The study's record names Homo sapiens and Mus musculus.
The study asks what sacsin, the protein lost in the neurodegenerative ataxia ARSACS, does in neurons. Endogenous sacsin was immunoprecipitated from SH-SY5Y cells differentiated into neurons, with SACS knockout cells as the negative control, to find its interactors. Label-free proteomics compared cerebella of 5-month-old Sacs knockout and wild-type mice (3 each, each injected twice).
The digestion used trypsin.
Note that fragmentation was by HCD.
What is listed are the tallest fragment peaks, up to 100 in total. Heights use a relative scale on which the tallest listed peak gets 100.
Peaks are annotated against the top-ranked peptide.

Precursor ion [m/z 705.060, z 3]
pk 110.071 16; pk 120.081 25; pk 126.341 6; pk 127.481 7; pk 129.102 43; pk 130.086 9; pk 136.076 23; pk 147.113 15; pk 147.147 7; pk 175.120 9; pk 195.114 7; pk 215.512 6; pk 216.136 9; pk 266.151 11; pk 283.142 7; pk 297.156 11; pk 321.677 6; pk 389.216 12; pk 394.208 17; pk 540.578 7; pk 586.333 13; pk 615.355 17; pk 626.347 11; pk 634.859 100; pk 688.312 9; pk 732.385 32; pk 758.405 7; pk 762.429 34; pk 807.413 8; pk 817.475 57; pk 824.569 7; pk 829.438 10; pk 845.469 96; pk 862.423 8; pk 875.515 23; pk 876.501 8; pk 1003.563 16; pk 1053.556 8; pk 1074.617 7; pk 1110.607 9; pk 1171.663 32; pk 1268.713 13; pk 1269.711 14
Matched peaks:
m/z 120.081: F immonium
m/z 136.076: Y immonium
m/z 175.120: y1
m/z 195.114: internal-PP
m/z 266.151: internal-PPA
m/z 297.156: internal-PAQ
m/z 389.216: internal-QLF
m/z 394.208: internal-PPAQ
m/z 586.333: y10++
m/z 615.355: y5
m/z 626.347: y11-NH3++
m/z 634.859: y11++
m/z 732.385: b6
m/z 762.429: y6
m/z 817.475: a7
m/z 845.469: b7
m/z 875.515: y7
m/z 1003.563: y8
m/z 1074.617: y9
m/z 1110.607: b10
m/z 1171.663: y10
m/z 1268.713: y11
m/z 1269.711: y11 M+1
First choice: AIRYPMIPPAQLFQLQAR - 99%
Elemental formula: C98H157N27O23S | Monoisotopic mass: 2112.1666 Da | Share of listed intensity explained: 74% | Bonds covered: 9 of 17 | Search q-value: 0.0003 | Precursor neutral mass: 2112.158 Da